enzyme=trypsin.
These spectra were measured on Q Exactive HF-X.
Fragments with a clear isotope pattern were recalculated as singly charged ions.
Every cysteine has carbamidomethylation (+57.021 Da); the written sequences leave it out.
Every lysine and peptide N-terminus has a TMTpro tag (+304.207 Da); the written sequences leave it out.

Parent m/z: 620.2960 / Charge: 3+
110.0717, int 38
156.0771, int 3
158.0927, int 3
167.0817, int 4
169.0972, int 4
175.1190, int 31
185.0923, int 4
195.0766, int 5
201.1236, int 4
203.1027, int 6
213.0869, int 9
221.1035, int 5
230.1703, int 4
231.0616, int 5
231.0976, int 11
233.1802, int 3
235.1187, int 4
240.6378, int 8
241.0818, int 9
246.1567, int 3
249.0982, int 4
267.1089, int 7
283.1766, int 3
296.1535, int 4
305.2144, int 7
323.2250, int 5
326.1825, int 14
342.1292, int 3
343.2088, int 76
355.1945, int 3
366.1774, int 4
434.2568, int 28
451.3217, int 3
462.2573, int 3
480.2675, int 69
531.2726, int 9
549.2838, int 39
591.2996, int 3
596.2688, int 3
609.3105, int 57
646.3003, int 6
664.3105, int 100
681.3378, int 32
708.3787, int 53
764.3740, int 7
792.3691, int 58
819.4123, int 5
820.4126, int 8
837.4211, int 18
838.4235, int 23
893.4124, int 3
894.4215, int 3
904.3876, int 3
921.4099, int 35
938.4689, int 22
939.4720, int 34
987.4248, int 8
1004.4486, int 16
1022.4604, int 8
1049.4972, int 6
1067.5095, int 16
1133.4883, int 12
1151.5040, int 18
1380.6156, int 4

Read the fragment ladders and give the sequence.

With a charge of 3+, the precursor at m/z 620.2960 amounts to 1857.866 Da as a neutral molecule.

y-ion ladder, read starting at the C-terminus, from H2O plus a proton (19.018):
y1 175.1190: +156.1012 = R
y2 246.1567: +71.0377 = A
y3 343.2088: +97.0521 = P
y4 480.2675: +137.0587 = H
y5 609.3105: +129.0430 = E
y6 708.3787: +99.0682 = V
y7 837.4211: +129.0424 = E
y8 938.4689: +101.0478 = T
y9 1067.5095: +129.0406 = E
Mass difference, last y ion to MH+: 791.36 = residues left unassigned

b series, read from the N-terminus, starting from a proton (1.007):
b1 434.2568: +433.2495 = E with the terminal +304.21
b2 549.2838: +115.0270 = D
b3 664.3105: +115.0267 = D
b4 792.3691: +128.0586 = Q
b5 921.4099: +129.0408 = E
b6 1022.4604: +101.0505 = T
b7 1151.5040: +129.0436 = E

Assigned peptide EDDQETEVEHPAR, theoretical mass 1857.867 Da.

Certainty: 0.99
Fragment matches: y1 175.12; y2 246.16; y3 343.21; y4 480.27; y4 2+ 240.64; y5 609.31; y6 708.38; y7 837.42; y8 938.47; y9 1067.51; b1 434.26; b2 549.28; b3 664.31; b4 792.37; b5 921.41; b6 1022.46; b7 1151.50; y1-NH3 158.09; y3-NH3 326.18; y4-H2O 462.26; y5-H2O 591.30; y5-H2O 2+ 296.15; y7-H2O 819.41; y9-H2O 1049.50; b2-H2O 531.27; b3-H2O 646.30; b5-NH3 904.39; b6-H2O 1004.45; b7-H2O 1133.49; a4 764.37; a5 893.41; int PA 169.10; int ET-CO 203.10; int ET-H2O 213.09; int DD 231.06; int ET 231.10; int HP 235.12; int EH-H2O 249.10; int EH 267.11; int VEH 366.18; imm(H) 110.07; intact tag 305.21; a5 isotope 894.42